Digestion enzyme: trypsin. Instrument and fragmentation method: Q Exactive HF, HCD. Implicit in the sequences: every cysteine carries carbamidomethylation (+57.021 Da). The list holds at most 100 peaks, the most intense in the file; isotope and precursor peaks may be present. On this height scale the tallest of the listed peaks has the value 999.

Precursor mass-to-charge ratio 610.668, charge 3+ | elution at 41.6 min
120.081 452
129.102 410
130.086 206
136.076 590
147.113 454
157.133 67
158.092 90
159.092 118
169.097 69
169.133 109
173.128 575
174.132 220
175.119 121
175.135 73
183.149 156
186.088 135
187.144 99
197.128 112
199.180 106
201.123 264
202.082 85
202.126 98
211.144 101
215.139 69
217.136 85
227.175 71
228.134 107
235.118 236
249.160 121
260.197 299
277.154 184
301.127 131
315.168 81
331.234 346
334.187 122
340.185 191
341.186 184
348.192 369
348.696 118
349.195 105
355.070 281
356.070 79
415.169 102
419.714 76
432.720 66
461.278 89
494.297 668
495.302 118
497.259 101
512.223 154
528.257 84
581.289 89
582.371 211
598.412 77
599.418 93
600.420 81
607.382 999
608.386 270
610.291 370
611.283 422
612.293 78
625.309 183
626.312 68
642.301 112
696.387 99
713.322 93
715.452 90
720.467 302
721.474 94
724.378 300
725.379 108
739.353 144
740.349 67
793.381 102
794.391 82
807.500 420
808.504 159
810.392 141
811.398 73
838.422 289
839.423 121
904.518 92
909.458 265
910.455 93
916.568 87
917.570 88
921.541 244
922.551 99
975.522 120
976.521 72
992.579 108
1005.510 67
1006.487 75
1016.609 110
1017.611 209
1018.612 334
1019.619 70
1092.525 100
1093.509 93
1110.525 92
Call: VPHYNLNANSIIYALK - 0.99
PTMs: none
Chemical formula: C85H132N22O23
Calculated mass: 1828.9836 Da
Cleavages seen: 12 of 15
Residues the ladder does not order: V1-P2, Y4-L6
Peak annotations:
* 147.113 = y1
* 260.197 = y2
* 331.234 = y3
* 494.297 = y4
* 607.382 = y5
* 720.467 = y6
* 807.500 = y7
* 921.541 = y8
* 461.278 = y8++
* 992.579 = y9
* 197.128 = b2
* 334.187 = b3
* 724.378 = b6
* 838.422 = b7
* 419.714 = b7++
* 909.458 = b8
* 1110.525 = b10
* 129.102 = y1-H2O
* 130.086 = y1-NH3
* 904.518 = y8-NH3
* 1092.525 = b10-H2O
* 1093.509 = b10-NH3
* 169.133 = a2
* 696.387 = a6
* 158.092 = int(NA-CO)
* 173.128 = int(SI-CO)
* 186.088 = int(NA)
* 199.180 = int(II-CO)
* 201.123 = int(SI)
* 202.082 = int(NS)
* 227.175 = int(II)
* 228.134 = int(NL)
* 235.118 = int(PH)
* 249.160 = int(IY-CO)
* 277.154 = int(IY)
* 301.127 = int(HY)
* 315.168 = int(NSI)
* 348.192 = int(IYA)
* 512.223 = int(PHYN)
* 528.257 = int(HYNL)
* 625.309 = int(PHYNL)
* 739.353 = int(PHYNLN)
* 136.076 = immonium Y
* 202.126 = int(SI) 13C
* 349.195 = int(IYA) 13C
* 495.302 = y4 13C
* 608.386 = y5 13C
* 626.312 = int(PHYNL) 13C
* 721.474 = y6 13C
* 725.379 = b6 13C
* 740.349 = int(PHYNLN) 13C
* 808.504 = y7 13C
* 839.423 = b7 13C
* 910.455 = b8 13C
* 922.551 = y8 13C